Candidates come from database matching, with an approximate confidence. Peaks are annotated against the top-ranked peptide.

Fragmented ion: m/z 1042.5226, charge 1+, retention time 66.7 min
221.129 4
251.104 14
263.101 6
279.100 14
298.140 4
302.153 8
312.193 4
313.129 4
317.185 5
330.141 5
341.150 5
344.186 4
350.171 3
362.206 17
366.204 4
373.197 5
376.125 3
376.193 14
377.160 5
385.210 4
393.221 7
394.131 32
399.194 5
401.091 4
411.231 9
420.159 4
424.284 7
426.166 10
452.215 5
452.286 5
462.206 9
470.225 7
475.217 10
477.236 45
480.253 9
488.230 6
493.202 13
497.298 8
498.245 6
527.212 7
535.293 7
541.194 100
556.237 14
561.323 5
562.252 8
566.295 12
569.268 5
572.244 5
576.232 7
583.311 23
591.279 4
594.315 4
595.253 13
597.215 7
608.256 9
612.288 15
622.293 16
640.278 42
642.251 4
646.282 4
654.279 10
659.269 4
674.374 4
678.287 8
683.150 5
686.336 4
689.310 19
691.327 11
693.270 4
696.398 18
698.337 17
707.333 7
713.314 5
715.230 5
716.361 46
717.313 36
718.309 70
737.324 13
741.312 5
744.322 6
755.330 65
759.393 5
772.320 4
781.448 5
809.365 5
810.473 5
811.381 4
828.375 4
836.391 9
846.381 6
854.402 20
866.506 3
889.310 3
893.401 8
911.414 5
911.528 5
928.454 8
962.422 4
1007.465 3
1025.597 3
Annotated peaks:
y(5): 566.295
y(7) +FD: 828.375
b(3) +TLF: 362.206
b(4) +D: 477.236
b(5) +Y: 640.278
b(6) +D: 755.330
b(7) +V: 854.402
b(8) +G: 911.414
y(4)-H2O: 385.210
b(5)-H2O: 622.293
b(6)-H2O: 737.324
b(7)-H2O: 836.391
b(8)-H2O: 893.401
internal LFD: 376.193
internal DYD: 394.131
internal FDY: 426.166
internal FDYD: 541.194
Top candidate: TLFDYDVGL (99%)
PTMs: none
Chemical formula: C49H71N9O16
Calculated mass: 1041.5019 Da
Precursor mass error: +12.9 ppm
Share of listed intensity explained: 37%
Bond coverage: 7 of 8
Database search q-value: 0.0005
Protein's organism: Homo sapiens
Neutral mass: 1041.515 Da
Order not fixed by the main ion series: T1-L2

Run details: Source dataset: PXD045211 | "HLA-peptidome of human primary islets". Sample organism: Homo sapiens. The sample: material: pancreatic islets; clinical group: non-diabetic donor; treatment: none (untreated); extract: HLA class I-bound peptides (W6/32 immunoprecipitation). The workflow contained no protease digestion step. Instrument used: timsTOF SCP.